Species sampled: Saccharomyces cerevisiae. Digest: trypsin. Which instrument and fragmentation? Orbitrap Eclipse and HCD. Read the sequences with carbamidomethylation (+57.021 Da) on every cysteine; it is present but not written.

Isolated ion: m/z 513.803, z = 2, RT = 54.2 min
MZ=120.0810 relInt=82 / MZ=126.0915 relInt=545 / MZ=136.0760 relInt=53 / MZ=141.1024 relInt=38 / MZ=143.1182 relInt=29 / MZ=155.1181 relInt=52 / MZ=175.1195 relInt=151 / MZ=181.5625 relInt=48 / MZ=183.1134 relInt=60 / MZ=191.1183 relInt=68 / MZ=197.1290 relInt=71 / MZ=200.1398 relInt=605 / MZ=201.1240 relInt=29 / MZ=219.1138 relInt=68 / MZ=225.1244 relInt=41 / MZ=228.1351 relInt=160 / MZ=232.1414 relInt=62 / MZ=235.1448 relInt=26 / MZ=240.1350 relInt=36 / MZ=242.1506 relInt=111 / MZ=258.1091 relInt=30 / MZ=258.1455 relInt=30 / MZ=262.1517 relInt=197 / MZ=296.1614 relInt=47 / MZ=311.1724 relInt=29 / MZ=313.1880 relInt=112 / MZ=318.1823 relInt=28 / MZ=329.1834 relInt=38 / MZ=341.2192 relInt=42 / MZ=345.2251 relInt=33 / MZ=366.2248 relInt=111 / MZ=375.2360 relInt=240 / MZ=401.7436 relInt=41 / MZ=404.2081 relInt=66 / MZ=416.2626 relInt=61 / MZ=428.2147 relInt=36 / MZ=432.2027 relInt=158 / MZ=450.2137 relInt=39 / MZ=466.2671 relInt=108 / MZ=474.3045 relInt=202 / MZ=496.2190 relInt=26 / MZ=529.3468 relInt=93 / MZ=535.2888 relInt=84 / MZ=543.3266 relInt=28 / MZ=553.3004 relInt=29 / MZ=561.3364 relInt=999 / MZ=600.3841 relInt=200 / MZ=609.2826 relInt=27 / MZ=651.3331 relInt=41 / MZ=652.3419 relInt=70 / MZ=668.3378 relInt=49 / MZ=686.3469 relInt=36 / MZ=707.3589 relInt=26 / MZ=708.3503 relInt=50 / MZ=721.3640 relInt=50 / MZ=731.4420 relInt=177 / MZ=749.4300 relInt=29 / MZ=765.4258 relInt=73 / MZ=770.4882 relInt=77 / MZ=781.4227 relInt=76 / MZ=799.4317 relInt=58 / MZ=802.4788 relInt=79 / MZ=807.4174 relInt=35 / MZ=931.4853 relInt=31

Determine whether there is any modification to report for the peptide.
Yes, report cyclisation to pyroglutamate on the N-terminus and acetylation on K4.

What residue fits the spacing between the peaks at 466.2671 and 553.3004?
Measured gap 87.0333 versus residue mass 87.0320: a match to serine (S).

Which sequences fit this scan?
[-17.0265]-QLAK[+42.0106]SVISR
How sure: near certain
Other candidates: none in contention

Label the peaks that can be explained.
561.34 (y5), 126.09 (immonium K(ac)-NH3), 375.24 (y3), 474.30 (y4), 262.15 (y2), 731.44 (y6), 175.12 (y1), 242.15 (int(AK[+42.0106])), 366.22 (y6++), 466.27 (b4), 535.29 (b5-H2O), 802.48 (y7), 197.13 (a2), 183.11 (int(IS-H2O)), 296.16 (b3), 225.12 (b2), 401.74 (y7++), 329.18 (int(AK[+42.0106]S)), 240.14 (int(K[+42.0106]S-H2O)), 258.15 (int(K[+42.0106]S)), 311.17 (int(AK[+42.0106]S-H2O)), 201.12 (int(IS)), 553.30 (b5), 143.12 (immonium K(ac)), 543.33 (y5-H2O)

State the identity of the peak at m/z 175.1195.
For m/z 175.1195, the assignment is y1: the last residue (R), charge 1+.

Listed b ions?
b2, b3, b4 and b5.